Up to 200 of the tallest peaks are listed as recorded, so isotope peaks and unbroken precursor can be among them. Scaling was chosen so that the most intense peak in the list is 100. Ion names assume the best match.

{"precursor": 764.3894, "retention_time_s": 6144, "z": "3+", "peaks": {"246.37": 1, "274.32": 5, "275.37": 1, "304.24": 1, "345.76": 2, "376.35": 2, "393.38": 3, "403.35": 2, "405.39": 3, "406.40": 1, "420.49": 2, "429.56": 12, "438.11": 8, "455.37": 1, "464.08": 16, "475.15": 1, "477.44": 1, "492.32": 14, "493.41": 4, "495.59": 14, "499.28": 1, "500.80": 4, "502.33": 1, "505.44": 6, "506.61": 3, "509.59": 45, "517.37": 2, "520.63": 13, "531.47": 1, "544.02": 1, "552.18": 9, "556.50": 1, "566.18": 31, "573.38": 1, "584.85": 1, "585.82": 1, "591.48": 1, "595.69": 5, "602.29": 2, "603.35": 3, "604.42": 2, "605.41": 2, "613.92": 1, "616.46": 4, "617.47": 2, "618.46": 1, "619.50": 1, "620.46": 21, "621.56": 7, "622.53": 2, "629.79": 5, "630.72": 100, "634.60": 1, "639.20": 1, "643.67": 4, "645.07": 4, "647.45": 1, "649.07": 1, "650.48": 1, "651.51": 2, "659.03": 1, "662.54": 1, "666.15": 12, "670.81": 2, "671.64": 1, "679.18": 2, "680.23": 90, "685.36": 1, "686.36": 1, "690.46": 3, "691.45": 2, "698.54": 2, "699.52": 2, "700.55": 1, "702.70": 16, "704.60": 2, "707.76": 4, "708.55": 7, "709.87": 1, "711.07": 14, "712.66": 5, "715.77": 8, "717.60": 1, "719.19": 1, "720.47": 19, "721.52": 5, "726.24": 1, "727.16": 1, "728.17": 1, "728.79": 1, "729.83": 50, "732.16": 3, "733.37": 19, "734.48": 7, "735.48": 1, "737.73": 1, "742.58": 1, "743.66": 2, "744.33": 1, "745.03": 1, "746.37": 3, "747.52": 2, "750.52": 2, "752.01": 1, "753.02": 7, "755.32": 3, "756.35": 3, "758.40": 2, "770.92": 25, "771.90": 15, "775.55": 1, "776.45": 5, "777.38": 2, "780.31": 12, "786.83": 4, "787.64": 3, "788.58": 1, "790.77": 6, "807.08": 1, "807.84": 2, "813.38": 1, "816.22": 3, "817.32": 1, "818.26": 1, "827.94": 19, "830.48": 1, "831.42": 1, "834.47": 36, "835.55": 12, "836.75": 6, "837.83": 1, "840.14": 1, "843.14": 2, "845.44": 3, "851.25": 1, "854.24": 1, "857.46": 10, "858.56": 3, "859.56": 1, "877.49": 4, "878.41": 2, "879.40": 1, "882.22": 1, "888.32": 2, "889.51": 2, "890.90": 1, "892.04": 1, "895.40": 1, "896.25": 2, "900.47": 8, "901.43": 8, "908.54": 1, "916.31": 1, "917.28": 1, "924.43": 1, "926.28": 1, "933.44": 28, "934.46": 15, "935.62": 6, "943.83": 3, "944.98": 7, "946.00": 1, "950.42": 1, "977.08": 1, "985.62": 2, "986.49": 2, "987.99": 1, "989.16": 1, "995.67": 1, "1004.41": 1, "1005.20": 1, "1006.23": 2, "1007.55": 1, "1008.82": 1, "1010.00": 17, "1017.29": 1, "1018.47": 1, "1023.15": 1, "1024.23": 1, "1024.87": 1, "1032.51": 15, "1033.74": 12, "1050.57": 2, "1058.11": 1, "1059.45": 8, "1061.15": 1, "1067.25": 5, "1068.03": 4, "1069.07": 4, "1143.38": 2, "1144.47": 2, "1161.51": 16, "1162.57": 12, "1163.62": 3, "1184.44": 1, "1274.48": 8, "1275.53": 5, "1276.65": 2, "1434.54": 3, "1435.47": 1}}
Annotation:
  405.39 y3
  492.32 y4
  620.46 y5
  733.37 y6
  834.47 y7
  933.44 y8
  1032.51 y9
  1161.51 y10
  393.38 b1
  720.47 b4
  857.46 b5
  429.56 b5^2+
  509.59 b6^2+
  566.18 b7^2+
  630.72 b8^2+
  680.23 b9^2+
  729.83 b10^2+
  780.31 b11^2+
  900.47 b13^2+
  1059.45 b16^2+
  770.92 b11-18^2+
  406.40 y3 iso1
  493.41 y4 iso1
  621.56 y5 iso1
  721.52 b4 iso1
  734.48 y6 iso1
  835.55 y7 iso1
  858.56 b5 iso1
  934.46 y8 iso1
  1162.57 y10 iso1
Top candidate: (tmt)-YPTEHC(cam)IEVVTLQSTER (confidence 0.99)
Mods: a TMT 6/10/11-plex tag on the N-terminus and carbamidomethylation on C6 | Precursor error: -0.1 ppm | Explained intensity: 56% | Protein: Urokinase plasminogen activator surface receptor (Plaur, P35456) | Location: 141-157 | Measured neutral mass: 2290.146 Da | Residues the ladder does not order: P2-E4, T15-E16

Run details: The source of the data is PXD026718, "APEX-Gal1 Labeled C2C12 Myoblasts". The analysed material came from Mus musculus. Recorded for this sample: strain: C2C12; material: myoblast cells; treatment: APEX-galectin-1 proximity labeling; extract: streptavidin enrichment of biotinylated proteins. Proteins were proteolysed with trypsin. MS2 spectra: CID, acquired on Orbitrap Fusion. MS2 resolution: low (0.5 m/z tolerance).